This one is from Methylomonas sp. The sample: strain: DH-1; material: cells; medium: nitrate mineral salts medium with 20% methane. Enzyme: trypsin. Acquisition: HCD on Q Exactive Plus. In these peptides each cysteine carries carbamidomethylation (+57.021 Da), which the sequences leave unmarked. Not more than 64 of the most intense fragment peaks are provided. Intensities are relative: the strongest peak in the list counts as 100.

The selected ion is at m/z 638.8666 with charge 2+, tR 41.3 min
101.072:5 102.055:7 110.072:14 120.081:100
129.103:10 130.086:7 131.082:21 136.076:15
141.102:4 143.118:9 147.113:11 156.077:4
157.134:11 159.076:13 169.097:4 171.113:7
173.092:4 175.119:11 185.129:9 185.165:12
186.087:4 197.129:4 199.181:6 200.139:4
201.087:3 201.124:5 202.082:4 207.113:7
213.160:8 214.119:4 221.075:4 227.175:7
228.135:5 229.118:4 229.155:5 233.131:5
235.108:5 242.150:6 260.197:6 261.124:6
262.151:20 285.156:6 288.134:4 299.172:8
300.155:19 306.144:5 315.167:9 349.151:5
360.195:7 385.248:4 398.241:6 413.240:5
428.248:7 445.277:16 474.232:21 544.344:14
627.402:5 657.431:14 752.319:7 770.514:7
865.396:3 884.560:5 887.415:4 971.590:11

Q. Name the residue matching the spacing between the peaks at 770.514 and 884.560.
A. The peaks are 114.046 apart, matching asparagine (N) with residue mass 114.043.

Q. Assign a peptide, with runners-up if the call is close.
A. SAFSNLLVNALK (99%)

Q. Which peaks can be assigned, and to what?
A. 120.081 = Imm-F, 129.103 = y1-H2O, 130.086 = y1-NH3, 131.082 = a2, 147.113 = y1, 157.134 = AL-CO internal, 159.076 = b2, 185.129 = AL internal, 185.165 = LV-CO internal, 186.087 = NA internal, 199.181 = LL-CO internal, 200.139 = NL-CO internal, 202.082 = SN internal, 207.113 = FS-CO internal, 213.160 = LV internal, 214.119 = VN internal, 227.175 = LL internal, 228.135 = NL internal, 235.108 = FS internal, 260.197 = y2, 285.156 = VNA internal, 288.134 = b3-H2O, 299.172 = NAL internal, 306.144 = b3, 315.167 = SNL internal, 349.151 = FSN internal, 398.241 = LVNA internal, 428.248 = y4-NH3, 445.277 = y4, 544.344 = y5, 657.431 = y6, 770.514 = y7, 884.560 = y8, 971.590 = y9

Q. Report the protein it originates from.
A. histidine kinase (A1356_06470, A0A291IFC3, Methylomonas koyamae), residues 316 to 327; it is shared, with other genes numbering 1.